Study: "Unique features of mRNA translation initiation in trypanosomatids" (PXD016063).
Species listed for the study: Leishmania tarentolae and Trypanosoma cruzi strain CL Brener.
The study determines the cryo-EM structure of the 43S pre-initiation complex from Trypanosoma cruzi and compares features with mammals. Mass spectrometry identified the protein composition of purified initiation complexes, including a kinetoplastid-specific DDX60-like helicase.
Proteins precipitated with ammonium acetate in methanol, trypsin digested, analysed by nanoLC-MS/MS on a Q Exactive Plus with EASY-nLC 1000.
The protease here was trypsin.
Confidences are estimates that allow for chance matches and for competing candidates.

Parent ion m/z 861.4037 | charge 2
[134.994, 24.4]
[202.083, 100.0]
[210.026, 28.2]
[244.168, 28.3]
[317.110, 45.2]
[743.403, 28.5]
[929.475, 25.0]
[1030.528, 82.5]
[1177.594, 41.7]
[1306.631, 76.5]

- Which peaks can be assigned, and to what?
  244.168 y2+, 743.403 y6+, 929.475 y7+, 1030.528 y8+, 1177.594 y9+, 1306.631 y10+, 202.083 b2+, 317.110 b3+

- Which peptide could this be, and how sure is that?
  1. NSDVEFTWLQEEPK (99%)